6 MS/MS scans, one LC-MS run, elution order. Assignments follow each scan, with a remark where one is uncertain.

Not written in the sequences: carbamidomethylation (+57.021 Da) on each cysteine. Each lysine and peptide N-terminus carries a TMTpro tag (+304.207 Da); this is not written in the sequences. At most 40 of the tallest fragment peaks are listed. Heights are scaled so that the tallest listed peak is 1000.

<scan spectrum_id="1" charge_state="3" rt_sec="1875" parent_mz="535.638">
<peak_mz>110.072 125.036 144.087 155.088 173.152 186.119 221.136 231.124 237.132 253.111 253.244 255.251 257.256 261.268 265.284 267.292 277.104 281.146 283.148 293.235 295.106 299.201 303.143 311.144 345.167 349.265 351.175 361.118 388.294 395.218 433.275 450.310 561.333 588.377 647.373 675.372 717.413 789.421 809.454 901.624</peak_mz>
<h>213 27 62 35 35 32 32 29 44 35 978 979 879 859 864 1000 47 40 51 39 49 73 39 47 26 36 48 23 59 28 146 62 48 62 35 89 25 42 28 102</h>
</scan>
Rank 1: QQNNVEHK
Confidence: 80%
Annotated peaks:
* 110.072 = imm H
* 433.275 = b1
* 561.333 = b2
* 588.377 = y2
* 647.373 = a3
* 675.372 = b3
* 717.413 = y3
* 789.421 = b4

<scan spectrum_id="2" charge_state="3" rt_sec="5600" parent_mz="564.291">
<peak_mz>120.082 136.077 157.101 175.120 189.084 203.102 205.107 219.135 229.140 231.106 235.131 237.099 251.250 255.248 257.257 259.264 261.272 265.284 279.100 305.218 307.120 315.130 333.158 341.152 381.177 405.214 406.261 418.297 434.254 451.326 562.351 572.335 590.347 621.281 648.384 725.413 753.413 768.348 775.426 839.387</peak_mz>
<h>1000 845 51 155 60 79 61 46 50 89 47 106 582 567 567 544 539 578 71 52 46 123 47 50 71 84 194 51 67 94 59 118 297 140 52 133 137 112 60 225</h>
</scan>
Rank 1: TPSYVAFTDTER
Confidence: 99%
Molecular formula: C69[13C]7H116N16[15N]2O25
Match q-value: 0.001
Annotated peaks:
* 120.082 = imm F
* 136.077 = imm Y
* 175.120 = y1
* 405.214 = y3
* 406.261 = b1
* 562.351 = a3
* 572.335 = b3-H2O
* 590.347 = b3
* 621.281 = y5
* 725.413 = a4
* 753.413 = b4
* 768.348 = y6
* 839.387 = y7

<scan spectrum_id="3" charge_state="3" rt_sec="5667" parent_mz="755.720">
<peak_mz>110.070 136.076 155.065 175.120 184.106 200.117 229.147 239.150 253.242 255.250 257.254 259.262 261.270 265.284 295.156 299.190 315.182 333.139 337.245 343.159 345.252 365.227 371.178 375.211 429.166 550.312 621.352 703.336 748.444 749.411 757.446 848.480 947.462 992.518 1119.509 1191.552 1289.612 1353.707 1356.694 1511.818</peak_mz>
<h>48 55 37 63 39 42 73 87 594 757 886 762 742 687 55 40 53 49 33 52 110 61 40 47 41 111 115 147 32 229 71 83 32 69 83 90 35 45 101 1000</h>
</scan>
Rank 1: STGAQVQVAGDMLPNSTER
Confidence: 90%
Molecular formula: C87[13C]7H158N26[15N]2O34S
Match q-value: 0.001
Annotated peaks:
* 175.120 = y1
* 550.312 = b3
* 621.352 = b4
* 703.336 = y6
* 749.411 = b5
* 848.480 = b6
* 947.462 = y8
* 1119.509 = y10
* 1289.612 = y12

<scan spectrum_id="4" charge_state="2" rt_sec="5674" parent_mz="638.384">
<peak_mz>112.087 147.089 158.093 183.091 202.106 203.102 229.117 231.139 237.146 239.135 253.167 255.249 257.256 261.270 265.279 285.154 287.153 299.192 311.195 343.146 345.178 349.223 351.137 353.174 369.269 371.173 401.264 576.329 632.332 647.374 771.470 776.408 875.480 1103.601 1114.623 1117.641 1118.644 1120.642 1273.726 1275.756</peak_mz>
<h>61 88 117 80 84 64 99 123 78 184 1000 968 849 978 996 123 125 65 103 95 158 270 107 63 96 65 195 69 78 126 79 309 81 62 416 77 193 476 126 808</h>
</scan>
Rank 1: AEAAEVILR
Confidence: 90%
Molecular formula: C50[13C]7H99N13[15N]2O17
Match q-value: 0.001
Protein match: T-complex protein 1 subunit beta (Cct2, G3HZ42)
Annotated peaks:
* 112.087 = imm R-NH3
* 158.093 = y1-NH3
* 576.329 = b3
* 771.470 = y7
* 776.408 = b5
* 875.480 = b6
* 1275.756 = parent

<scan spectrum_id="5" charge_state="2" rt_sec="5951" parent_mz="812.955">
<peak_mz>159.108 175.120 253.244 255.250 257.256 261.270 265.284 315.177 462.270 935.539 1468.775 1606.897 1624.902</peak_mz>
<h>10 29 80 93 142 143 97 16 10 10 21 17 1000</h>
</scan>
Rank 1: ETSSILVESVTR
Confidence: 90%
Molecular formula: C63[13C]7H122N16[15N]2O25
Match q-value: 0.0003
Annotated peaks:
* 175.120 = y1
* 462.270 = y4
* 935.539 = b6
* 1624.902 = parent

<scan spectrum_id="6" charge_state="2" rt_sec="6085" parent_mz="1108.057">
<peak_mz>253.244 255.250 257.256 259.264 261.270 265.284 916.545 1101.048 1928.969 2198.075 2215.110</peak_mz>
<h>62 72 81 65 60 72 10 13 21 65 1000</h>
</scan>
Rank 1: LQAALDNEAGGRPAMEPGN
Confidence: 60%
Annotated peaks:
* 916.545 = b6
* 1928.969 = b16
* 2215.110 = parent

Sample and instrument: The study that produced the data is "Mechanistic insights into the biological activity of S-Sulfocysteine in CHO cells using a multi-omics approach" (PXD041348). Sampled organism(s): Cricetulus griseus. Experimental condition: run type: fraction series; strain: CHO-K1 GS; material: cells; extract: tryptic peptides, high pH reversed-phase fraction; fraction: fraction 2. enzyme=trypsin. Instrument = timsTOF Pro.